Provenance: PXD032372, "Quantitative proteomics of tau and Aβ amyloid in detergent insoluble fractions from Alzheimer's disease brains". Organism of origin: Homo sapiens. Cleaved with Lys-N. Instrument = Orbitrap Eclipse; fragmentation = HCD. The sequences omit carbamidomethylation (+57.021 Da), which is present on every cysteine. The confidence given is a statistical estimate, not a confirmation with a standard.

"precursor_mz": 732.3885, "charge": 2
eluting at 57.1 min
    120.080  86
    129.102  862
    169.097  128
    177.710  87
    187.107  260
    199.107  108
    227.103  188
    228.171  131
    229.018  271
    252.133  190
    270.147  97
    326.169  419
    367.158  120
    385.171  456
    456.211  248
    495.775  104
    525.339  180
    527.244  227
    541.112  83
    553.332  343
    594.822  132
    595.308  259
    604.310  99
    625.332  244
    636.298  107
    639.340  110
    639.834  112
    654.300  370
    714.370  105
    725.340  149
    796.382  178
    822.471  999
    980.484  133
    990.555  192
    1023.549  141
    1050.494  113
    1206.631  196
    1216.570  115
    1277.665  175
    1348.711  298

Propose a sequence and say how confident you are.
KVPEVPTAPATDAAP, probability 99%

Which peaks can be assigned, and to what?
  187.107 y2
  228.171 b2
  553.332 b5
  822.471 b8
  990.555 b10
  495.775 b10++
  1206.631 b12
  1277.665 b13
  639.340 b13++
  1348.711 b14
  169.097 y2-H2O
  456.211 y5-H2O
  527.244 y6-H2O
  796.382 y9-H2O
  594.822 b12-H2O++
  595.308 b12-NH3++
  525.339 a5
  199.107 internal PT
  227.103 internal PE
  326.169 internal VPE
  385.171 internal PATD

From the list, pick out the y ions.
y2.

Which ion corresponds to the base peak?
The ion b8 gives the peak at m/z 822.471; it corresponds to the first 8 residues (KVPEVPTA), charge 1+.

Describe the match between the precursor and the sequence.
Calculated m/z 732.3907 implies an error of -2.9 ppm.